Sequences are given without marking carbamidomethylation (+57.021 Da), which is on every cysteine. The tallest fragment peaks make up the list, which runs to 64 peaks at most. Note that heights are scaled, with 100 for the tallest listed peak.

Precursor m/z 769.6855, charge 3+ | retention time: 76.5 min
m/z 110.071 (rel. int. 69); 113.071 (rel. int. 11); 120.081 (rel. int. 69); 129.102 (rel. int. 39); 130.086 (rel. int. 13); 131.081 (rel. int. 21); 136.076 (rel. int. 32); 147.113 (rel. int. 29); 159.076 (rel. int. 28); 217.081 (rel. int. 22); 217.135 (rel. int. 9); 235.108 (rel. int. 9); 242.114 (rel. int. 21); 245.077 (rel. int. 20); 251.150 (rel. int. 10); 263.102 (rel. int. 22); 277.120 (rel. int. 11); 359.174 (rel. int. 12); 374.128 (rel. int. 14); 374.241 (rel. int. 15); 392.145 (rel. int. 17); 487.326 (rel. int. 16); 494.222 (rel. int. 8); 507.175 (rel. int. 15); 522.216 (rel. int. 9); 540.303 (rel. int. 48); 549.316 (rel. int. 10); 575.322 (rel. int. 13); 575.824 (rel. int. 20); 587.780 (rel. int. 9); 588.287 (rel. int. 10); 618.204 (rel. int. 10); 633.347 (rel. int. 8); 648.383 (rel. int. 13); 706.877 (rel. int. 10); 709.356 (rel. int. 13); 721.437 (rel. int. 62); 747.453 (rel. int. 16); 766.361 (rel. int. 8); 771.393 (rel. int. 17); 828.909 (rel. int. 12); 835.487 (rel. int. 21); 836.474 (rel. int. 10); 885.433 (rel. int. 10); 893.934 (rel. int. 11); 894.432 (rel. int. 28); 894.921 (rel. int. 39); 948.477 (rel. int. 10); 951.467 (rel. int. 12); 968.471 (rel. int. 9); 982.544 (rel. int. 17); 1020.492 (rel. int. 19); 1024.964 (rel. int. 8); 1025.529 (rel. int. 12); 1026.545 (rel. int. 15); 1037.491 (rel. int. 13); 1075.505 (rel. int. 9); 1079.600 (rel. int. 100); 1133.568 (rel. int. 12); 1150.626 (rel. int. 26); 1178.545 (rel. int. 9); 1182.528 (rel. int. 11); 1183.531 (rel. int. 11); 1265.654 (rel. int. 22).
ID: GTTDFEDEFDAPFNPHLNLK (confidence 0.90)
PTMs: none
Molecular formula: C104H147N25O35
Error: -6.3 ppm
Share of listed intensity explained: 66%
Bonds covered: 14 of 19
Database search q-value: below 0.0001
Residues whose order the peaks leave open: G1-T2, T3-F5, P15-H16, N18-L19
Marked peaks: 147.113 is y(1)+, 374.241 is y(3)+, 487.326 is y(4)+, 721.437 is y(6)+, 835.487 is y(7)+, 982.544 is y(8)+, 1079.600 is y(9)+, 540.303 is y(9)++, 1150.626 is y(10)+, 575.824 is y(10)++, 1265.654 is y(11)+, 633.347 is y(11)++, 706.877 is y(12)++, 771.393 is y(13)++, 828.909 is y(14)++, 159.076 is b(2)+, 522.216 is b(5)+, 129.102 is y(1)-H2O+, 130.086 is y(1)-NH3+, 242.114 is b(3)-H2O+, 131.081 is a(2)+, 217.081 is int. TD, 235.108 is int. DF-CO, 245.077 is int. ED, 251.150 is int. HL, 263.102 is int. DF, 277.120 is int. FE, 359.174 is int. PFN, 392.145 is int. DFE, 507.175 is int. DFED, 110.071 is Imm-H, 120.081 is Imm-F

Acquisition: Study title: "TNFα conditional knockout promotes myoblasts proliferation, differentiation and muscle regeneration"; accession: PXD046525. Source species: Mus musculus. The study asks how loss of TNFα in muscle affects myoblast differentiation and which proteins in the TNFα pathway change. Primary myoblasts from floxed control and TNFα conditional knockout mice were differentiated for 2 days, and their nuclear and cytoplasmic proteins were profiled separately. Peptides were produced with trypsin as the protease. Spectra from Orbitrap Exploris 480, fragmentation method HCD.